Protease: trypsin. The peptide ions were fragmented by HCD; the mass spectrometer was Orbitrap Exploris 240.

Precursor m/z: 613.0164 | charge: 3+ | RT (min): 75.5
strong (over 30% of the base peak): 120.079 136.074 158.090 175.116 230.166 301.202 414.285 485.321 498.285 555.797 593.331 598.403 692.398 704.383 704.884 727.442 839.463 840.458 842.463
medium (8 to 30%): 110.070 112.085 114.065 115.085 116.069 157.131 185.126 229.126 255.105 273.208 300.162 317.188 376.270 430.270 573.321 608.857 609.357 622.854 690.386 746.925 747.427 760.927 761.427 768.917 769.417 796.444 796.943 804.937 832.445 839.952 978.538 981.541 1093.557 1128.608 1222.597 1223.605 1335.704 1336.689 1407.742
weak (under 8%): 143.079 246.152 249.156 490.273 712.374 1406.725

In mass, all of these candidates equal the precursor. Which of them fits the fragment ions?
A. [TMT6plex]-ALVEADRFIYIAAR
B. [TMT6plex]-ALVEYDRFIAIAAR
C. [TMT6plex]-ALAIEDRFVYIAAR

Which one? C, [TMT6plex]-ALAIEDRFVYIAAR. Matched b and y ion counts: 13 for A, 11 for B and 21 for C.

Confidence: confident
Fragment ions: 112.085 -> R-17 immonium, 115.085 -> AA-28 internal, 120.079 -> F immonium, 136.074 -> Y immonium, 143.079 -> AA internal, 157.131 -> LA-28 internal, 158.090 -> y1-17, 175.116 -> y1, 185.126 -> LA internal, 229.126 -> y2-17, 230.166 -> cleaved tag, 246.152 -> y2, 273.208 -> a1, 300.162 -> y3-17, 301.202 -> b1, 317.188 -> y3, 414.285 -> b2, 430.270 -> y4, 485.321 -> b3, 498.285 -> y8^2, 555.797 -> y9^2, 573.321 -> b8^2, 593.331 -> y5, 598.403 -> b4, 622.854 -> b9^2, 692.398 -> y6, 704.383 -> b10^2, 704.884 -> b10^2 M+1, 712.374 -> y12^2, 727.442 -> b5, 760.927 -> b11^2, 761.427 -> b11^2 M+1, 768.917 -> y13^2, 769.417 -> y13^2 M+1, 796.444 -> b12^2, 796.943 -> b12^2 M+1, 839.463 -> y7, 842.463 -> b6, 978.538 -> y8-17, 981.541 -> b7-17, 1093.557 -> y9-17, 1128.608 -> b8-17, 1222.597 -> y10-17, 1223.605 -> y10-17 M+1, 1406.725 -> y12-17